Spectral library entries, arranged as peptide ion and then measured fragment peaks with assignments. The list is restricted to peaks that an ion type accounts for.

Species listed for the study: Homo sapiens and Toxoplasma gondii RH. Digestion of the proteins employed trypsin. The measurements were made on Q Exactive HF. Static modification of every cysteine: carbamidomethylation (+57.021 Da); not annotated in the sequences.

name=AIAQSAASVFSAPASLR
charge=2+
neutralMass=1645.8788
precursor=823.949
Product m/z	Relative	Annotation
175.119	70	y1
185.129	39	b2
216.098	33	internal QS
288.203	34	y2
526.300	38	y5-NH3
543.327	119	y5
614.359	64	y6
701.394	225	y7
848.465	725	y8
947.533	329	y9
1016.508	66	b11-NH3
1034.566	1000	y10
1105.605	761	y11
1176.634	582	y12
1263.671	918	y13
//
Estimated probability: 99%

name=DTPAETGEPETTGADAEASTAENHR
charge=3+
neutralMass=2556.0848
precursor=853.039
Product m/z	Relative	Annotation
298.140	106	internal PAE
399.191	44	internal TPAE
426.224	45	y3
555.265	112	y4
585.253	265	internal PAETGE
626.302	199	y5
672.282	211	b7
710.318	52	y6-NH3
727.347	237	y6
814.381	694	y7
830.364	52	y16 2+
868.389	51	y8-NH3
870.385	216	y17-NH3 2+
878.891	1000	y17 2+
885.418	750	y8
943.405	67	y18 2+
1014.461	631	y9
1022.455	66	y20 2+
1085.493	613	y10
1162.502	198	y23-NH3 2+
1200.524	654	y11
1271.563	296	y12
1328.585	844	y13
1530.667	435	y15
//
Estimated probability: 99%

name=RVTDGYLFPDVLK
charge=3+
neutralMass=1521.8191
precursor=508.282
Product m/z	Relative	Annotation
120.081	156	imm. F
129.103	53	y1-H2O
136.076	94	imm. Y
147.113	39	y1
173.129	27	internal VT-CO
201.122	30	internal VT
213.087	93	internal PD
260.198	44	y2
312.155	193	internal PDV
359.263	44	y3
360.156	39	internal FPD
425.239	64	internal PDVL
455.225	40	b4-NH3
459.227	47	internal FPDV
472.252	259	b4
474.297	30	y4
501.277	104	a5
512.242	31	b5-NH3
529.275	508	b5
571.346	671	y5
664.341	679	a6
674.318	52	b6-H2O
692.336	1000	b6
718.413	430	y6
777.423	654	a7
805.421	568	b7
831.491	59	y7
//
Estimated probability: 99%